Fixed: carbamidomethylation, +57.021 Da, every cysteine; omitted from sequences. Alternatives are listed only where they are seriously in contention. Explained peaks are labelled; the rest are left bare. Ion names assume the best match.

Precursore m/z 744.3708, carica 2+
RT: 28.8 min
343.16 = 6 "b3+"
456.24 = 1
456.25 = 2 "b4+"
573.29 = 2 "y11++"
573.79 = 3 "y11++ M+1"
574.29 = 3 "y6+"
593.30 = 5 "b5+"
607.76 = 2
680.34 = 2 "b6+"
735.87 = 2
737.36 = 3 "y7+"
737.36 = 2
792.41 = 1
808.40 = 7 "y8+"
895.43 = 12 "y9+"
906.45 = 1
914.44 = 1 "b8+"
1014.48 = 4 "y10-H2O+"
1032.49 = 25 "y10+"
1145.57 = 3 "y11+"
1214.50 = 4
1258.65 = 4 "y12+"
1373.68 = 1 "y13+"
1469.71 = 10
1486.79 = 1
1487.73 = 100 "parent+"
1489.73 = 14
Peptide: NDIIHSAYSSAGPR (confidence 99%)
Modifications: none
Precursor mass error: +7.1 ppm
Explained intensity: 82%
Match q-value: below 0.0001
Organism: Chryseobacterium nematophagum

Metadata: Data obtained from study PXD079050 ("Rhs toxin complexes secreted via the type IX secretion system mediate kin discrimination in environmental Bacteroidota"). The sample derives from Chryseobacterium nematophagum. Experimental condition: material: culture supernatant (secreted proteins); genotype: wild type; time: overnight culture; extract: TCA precipitation. Proteolytic enzyme: trypsin. The experiment used timsTOF HT as its mass spectrometer.